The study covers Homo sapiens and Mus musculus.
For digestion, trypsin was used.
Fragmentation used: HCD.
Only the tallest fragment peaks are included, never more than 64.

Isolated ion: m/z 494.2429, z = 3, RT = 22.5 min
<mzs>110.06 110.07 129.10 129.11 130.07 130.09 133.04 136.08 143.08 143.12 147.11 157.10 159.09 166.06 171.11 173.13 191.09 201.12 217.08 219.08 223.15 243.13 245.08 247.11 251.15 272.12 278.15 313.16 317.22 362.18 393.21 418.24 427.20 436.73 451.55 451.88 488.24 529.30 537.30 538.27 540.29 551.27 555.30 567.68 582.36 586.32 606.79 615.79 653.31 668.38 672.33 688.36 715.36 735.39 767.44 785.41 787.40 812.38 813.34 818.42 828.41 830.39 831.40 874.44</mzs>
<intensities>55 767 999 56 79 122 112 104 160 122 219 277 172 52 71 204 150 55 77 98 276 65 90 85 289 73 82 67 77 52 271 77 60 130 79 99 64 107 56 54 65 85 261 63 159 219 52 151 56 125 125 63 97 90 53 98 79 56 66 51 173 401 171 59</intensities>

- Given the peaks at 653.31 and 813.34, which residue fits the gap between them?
  The residue matching the gap of 160.03 is cysteine (C) with carbamidomethylation, residue mass 160.03.

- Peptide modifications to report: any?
  Yes. Reportable: carbamidomethylation on C6.

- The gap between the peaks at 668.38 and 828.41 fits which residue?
  gap=160.03; residue=cysteine (C) with carbamidomethylation; residue mass=160.03

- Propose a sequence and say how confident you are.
  HLESWC[Carbamidomethyl]IHRDK
Conf.: 0.99
Also possible: none close

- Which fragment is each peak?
  immonium H = 110.07, y1-H2O = 129.10, immonium R = 129.11, y1-NH3 = 130.09, immonium C(cam) = 133.04, y1 = 147.11, immonium W = 159.09, a2 = 223.15, b2 = 251.15, y4++ = 278.15, b3-H2O = 362.18, y3 = 418.24, parent-H2O+++ = 488.24, y4-H2O = 537.30, y4-NH3 = 538.27, y8++ = 551.27, y4 = 555.30, y9-H2O++ = 606.79, y9++ = 615.79, b5 = 653.31, y5 = 668.38, y10++ = 672.33, b6 = 813.34, y6 = 828.41

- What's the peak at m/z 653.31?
  Peak m/z 653.31 -> b5: the first 5 residues (HLESW), charge 1+.